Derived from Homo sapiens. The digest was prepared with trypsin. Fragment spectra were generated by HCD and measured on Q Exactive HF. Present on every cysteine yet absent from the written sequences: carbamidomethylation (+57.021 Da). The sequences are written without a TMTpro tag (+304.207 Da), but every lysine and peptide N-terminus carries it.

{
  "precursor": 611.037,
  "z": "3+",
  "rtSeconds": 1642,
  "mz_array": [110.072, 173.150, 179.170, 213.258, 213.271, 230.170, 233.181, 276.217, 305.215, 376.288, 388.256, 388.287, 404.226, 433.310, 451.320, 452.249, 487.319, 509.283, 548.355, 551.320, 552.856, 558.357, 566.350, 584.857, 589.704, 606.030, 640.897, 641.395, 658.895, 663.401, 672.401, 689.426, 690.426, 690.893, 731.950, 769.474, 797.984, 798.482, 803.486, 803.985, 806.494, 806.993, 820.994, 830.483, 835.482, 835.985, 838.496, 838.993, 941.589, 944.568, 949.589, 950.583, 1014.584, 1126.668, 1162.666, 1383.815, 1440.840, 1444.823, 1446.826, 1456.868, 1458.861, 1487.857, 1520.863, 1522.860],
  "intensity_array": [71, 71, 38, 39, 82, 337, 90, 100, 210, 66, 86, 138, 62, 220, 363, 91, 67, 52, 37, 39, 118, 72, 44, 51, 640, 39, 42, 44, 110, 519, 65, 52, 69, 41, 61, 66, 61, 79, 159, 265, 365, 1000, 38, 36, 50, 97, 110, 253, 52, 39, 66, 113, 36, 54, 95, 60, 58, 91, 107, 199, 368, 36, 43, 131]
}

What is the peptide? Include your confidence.
M[Oxidation]VANKPDK
Posterior probability: 99%

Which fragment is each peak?
305.22	cleaved tag
433.31	y1-H2O
451.32	y1
452.25	b1
487.32	b2-CH4SO
548.36	y4^2
551.32	b2
558.36	b3-CH4SO
566.35	y2
584.86	b5^2
589.70	precursor-CH4SO^3
640.90	y6^2
641.40	y6^2 isotope
663.40	y3
672.40	b4-CH4SO
690.43	y7^2
690.89	b7^2